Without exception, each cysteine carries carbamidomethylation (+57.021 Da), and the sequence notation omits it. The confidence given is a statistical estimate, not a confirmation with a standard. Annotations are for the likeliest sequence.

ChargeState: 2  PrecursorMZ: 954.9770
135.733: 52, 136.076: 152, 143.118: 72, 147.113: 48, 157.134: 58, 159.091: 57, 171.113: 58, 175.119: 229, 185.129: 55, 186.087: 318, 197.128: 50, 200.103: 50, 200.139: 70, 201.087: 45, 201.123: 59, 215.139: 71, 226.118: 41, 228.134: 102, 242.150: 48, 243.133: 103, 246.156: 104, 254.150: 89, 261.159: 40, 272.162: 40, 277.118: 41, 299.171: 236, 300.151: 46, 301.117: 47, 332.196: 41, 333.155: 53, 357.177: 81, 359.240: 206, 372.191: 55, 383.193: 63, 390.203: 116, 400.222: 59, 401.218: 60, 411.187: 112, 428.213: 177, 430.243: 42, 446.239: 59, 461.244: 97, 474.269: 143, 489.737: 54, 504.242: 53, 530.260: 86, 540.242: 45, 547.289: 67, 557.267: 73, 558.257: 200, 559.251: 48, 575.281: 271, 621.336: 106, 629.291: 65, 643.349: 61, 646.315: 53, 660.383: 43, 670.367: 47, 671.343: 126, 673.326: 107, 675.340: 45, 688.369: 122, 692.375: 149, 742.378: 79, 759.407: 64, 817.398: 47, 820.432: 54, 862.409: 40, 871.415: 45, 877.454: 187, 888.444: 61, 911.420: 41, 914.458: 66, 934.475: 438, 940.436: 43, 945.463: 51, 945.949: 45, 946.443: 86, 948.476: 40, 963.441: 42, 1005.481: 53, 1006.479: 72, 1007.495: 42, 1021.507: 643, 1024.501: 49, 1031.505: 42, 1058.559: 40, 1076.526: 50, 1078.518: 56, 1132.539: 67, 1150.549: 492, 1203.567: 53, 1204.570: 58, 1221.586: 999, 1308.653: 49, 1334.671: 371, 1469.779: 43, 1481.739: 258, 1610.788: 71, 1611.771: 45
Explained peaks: 157.13 IA-CO internal, 175.12 y1, 185.13 IA internal, 186.09 b2, 200.10 QA internal, 200.14 NL-CO internal, 201.09 AE internal, 215.14 LE-CO internal, 228.13 NL internal, 243.13 LE internal, 246.16 y2, 261.16 FI internal, 277.12 EF internal, 299.17 b3, 332.20 FIA internal, 357.18 NLE internal, 359.24 y3, 372.19 LEF-H2O internal, 390.20 LEF internal, 400.22 a4, 411.19 b4-NH3, 428.21 b4, 474.27 y4, 504.24 NLEF internal, 547.29 a5, 557.27 b5-H2O, 558.26 b5-NH3, 575.28 b5, 621.34 y5, 671.34 b6-NH3, 675.34 y6-NH3, 688.37 b6, 692.38 y6, 742.38 b7-NH3, 759.41 b7, 820.43 y7, 871.42 b8-NH3, 877.45 y8, 888.44 b8, 934.48 y9, 1021.51 y10, 1132.54 y11-H2O, 1150.55 y11, 1203.57 y12-H2O, 1204.57 y12-NH3, 1221.59 y12, 1334.67 y13, 1481.74 y14, 1610.79 y15
Possible peptides:
1) ANLEFIAESGGQAFDLAR [99%]
Modified residues: none | Precursor error: +0.9 ppm | Bonds covered: 16 of 17 | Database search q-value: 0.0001 | Observed mass: 1907.939 Da | Order taken from the database: A1-N2

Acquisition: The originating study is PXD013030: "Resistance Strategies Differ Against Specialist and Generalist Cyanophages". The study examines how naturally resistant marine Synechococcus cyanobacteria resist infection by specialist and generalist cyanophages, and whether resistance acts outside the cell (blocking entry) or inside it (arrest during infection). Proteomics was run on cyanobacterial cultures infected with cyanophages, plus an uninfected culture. Sample conditions: organism: Synechococcus; treatment: cyanophage infection. Digestion was done with trypsin. MS2 spectra: HCD, acquired on Q Exactive.